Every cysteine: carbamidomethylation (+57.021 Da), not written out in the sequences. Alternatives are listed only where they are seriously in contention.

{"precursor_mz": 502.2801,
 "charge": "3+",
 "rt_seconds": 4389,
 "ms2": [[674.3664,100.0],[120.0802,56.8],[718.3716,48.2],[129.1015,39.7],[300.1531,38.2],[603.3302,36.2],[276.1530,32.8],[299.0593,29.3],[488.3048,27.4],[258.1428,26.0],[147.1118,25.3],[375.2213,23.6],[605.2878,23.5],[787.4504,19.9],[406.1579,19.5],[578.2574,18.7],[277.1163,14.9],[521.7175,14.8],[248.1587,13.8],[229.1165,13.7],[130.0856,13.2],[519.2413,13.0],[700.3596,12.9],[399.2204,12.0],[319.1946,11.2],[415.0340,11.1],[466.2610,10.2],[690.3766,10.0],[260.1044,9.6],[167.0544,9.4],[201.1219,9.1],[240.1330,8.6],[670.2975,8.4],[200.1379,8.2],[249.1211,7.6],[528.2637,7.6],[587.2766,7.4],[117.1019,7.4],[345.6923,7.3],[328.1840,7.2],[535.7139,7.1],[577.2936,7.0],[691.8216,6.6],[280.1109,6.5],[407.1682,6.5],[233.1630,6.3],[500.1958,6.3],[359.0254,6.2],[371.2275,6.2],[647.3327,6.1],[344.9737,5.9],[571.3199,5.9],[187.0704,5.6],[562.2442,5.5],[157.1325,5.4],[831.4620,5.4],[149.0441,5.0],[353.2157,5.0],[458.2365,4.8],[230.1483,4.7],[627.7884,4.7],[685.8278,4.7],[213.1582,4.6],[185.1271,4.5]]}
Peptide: AKFEELIADLVEK - high
Chemical formula: C69H113N15O22; Precursor error: +0.0 ppm; Share of listed intensity explained: 72%; Bonds covered: 9 of 12; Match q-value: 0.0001; Precursor neutral mass: 1503.818 Da; Stretches of unproven order: A1-K2, F3-E5
Peak annotations: 674.37 y_6, 120.08 imm(F), 718.37 b_6, 129.10 y_1-H2O, 300.15 int. IAD, 603.33 y_5, 276.15 y_2, 488.30 y_4, 258.14 y_2-H2O, 147.11 y_1, 375.22 y_3, 605.29 b_5, 787.45 y_7, 406.16 int. FEE, 277.12 int. FE, 229.12 int. DL, 130.09 y_1-NH3, 519.24 int. FEEL, 700.36 b_6-H2O, 399.22 int. ADLV, 690.38 a_6, 201.12 int. DL-CO, 200.14 b_2, 249.12 int. FE-CO, 587.28 b_5-H2O, 328.18 int. DLV, 577.29 a_5, 187.07 int. AD, 157.13 int. IA-CO, 831.46 b_7, 458.24 b_4-H2O, 213.16 int. LV, 185.13 int. IA

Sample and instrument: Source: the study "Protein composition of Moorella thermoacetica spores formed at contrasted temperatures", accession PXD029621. The sample comes from Moorella thermoacetica ATCC 39073. Sample details: strain: ATCC 39073; material: spores; treatment: sporulation at 55 °C; medium: meat liver agar; extract: total spore protein extract. Proteins were subjected to digestion with trypsin. Setup: Exactive Plus, HCD.